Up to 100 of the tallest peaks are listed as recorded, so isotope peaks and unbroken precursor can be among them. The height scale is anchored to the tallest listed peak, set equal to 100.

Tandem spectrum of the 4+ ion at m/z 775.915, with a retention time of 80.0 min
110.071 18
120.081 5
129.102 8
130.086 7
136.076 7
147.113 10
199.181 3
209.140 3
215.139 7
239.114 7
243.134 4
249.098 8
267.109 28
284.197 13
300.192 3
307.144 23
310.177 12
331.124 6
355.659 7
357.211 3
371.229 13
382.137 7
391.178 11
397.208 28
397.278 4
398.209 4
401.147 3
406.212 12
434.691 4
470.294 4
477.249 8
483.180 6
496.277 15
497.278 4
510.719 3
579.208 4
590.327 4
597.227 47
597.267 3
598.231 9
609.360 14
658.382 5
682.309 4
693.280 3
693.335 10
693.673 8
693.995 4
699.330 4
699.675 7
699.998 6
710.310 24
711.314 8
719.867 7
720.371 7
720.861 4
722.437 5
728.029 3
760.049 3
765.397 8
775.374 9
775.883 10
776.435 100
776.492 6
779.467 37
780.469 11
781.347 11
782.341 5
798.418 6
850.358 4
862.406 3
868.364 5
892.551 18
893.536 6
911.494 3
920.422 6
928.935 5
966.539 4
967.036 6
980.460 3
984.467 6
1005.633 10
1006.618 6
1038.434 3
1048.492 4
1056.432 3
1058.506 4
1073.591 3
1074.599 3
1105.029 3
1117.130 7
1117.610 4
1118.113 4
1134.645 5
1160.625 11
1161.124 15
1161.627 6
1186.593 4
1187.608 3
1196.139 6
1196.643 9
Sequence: HEDTNLASSTIIRPGMDKELLGILVSYK [0.90]
Modified residues: none | Monoisotopic mass: 3099.6274 Da | Bond coverage: 17 of 27 | Observed mass: 3099.631 Da
Annotation:
mz,ion
597.23,b5
779.47,y7
397.21,y3
267.11,b2
710.31,b6
892.55,y8
110.07,immonium H
496.28,y4
609.36,y5
284.20,LLG internal
371.23,KEL internal
310.18,y2
391.18,b7^2+
781.35,b7
780.47,y7 13C
1005.63,y9
147.11,y1
598.23,b5 13C
129.10,y1-H2O
711.31,b6 13C
249.10,b2-H2O
355.66,b6^2+
720.37,b13^2+ 13C
1117.13,y20^2+
239.11,a2
215.14,TI internal
136.08,immonium Y
382.14,b3
130.09,y1-NH3
719.87,b13^2+
483.18,b4
331.12,DTN internal
722.44,y6
397.28,LLGI internal
398.21,y3 13C
497.28,y4 13C
579.21,b5-H2O
850.36,b8-H2O
243.13,EL internal
434.69,b8^2+
693.28,b6-NH3
401.15,PGMD internal
300.19,LVS internal

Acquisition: The origin of the sample is Homo sapiens. Sample details: clinical group: histologically normal; time: adult; material: retina; extract: SDS-PAGE gel protein fractionation; method: gel fractionation, LTQ Orbitrap Elite; fraction: 14. The enzyme used for digestion was trypsin. Fragmentation mode: HCD.